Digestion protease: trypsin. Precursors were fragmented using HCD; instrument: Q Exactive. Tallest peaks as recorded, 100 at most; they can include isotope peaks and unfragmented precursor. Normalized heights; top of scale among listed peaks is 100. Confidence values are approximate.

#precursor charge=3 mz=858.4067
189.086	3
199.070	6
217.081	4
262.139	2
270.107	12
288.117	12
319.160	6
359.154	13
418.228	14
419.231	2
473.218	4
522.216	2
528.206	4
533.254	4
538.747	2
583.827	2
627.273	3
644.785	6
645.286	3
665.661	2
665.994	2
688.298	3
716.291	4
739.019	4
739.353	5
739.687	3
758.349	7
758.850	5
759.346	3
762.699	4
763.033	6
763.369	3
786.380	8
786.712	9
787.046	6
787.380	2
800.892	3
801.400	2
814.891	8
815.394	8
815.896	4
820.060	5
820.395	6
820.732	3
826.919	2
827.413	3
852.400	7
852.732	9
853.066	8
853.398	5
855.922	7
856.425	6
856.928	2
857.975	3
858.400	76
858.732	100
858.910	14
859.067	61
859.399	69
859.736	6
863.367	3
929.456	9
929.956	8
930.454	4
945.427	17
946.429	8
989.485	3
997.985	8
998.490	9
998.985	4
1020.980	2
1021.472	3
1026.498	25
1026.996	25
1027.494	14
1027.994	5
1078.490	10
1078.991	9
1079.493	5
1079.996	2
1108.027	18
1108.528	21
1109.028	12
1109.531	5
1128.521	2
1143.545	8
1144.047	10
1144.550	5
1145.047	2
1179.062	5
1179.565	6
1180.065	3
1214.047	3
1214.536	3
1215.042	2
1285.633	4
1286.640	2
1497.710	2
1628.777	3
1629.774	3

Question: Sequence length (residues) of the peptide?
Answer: A total of 23 residues.

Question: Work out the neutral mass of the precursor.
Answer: 2572.198 Da, from (m/z − 1.00728) × 3.

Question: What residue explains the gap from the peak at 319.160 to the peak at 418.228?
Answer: They sit 99.068 apart, and that matches valine (V) (residue mass 99.068).

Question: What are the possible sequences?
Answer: DTAAYGHFGRPDLNLPWEDVGDK
Confidence: firm, 99%

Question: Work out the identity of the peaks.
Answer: a2 at 189.086; b2-18 at 199.070; b2 at 217.081; y2 at 262.139; b3-18 at 270.107; b3 at 288.117; y3 at 319.160; b4 at 359.154; y4 at 418.228; y4+i at 419.231; y8^2 at 473.218; b5 at 522.216; internal PWED at 528.206; y5 at 533.254; b10^2 at 538.747; internal PWEDV at 627.273; b12^2 at 644.785; b12^2+i at 645.286; a7 at 688.298; b7 at 716.291; b14^2 at 758.349; b14^2+i at 758.850; b14^2+2i at 759.346; y20^3 at 762.699; y20^3+i at 763.033; y20^3+2i at 763.369; y21^3 at 786.380; y21^3+i at 786.712; y21^3+2i at 787.046; y21^3+3i at 787.380; b15^2 at 814.891; b15^2+i at 815.394; b15^2+2i at 815.896; y22^3 at 820.060; y22^3+i at 820.395; y22^3+2i at 820.732; y14^2 at 827.413; precursor-18^3 at 852.400; precursor-18^3+i at 852.732; precursor-18^3+2i at 853.066; precursor-18^3+3i at 853.398; y15^2 at 855.922; y15^2+i at 856.425; y15^2+2i at 856.928; precursor^3 at 858.400; precursor^3+i at 858.732; precursor^3+2i at 859.067; precursor^3+3i at 859.399; b8 at 863.367; y16^2 at 929.456; y16^2+i at 929.956; y16^2+2i at 930.454; y8 at 945.427; y8+i at 946.429; y17^2 at 997.985; y17^2+i at 998.490; y17^2+2i at 998.985; b18^2 at 1020.980; b18^2+i at 1021.472; y18^2 at 1026.498; y18^2+i at 1026.996; y18^2+2i at 1027.494; y18^2+3i at 1027.994; b19^2 at 1078.490; b19^2+i at 1078.991; b19^2+2i at 1079.493; b19^2+3i at 1079.996; y19^2 at 1108.027; y19^2+i at 1108.528; y19^2+2i at 1109.028; y19^2+3i at 1109.531; y20^2 at 1143.545; y20^2+i at 1144.047; y20^2+2i at 1144.550; y20^2+3i at 1145.047; y21^2 at 1179.062; y21^2+i at 1179.565; y21^2+2i at 1180.065; b22^2 at 1214.047; y11 at 1285.633; y11+i at 1286.640; y13 at 1497.710; b15 at 1628.777; b15+i at 1629.774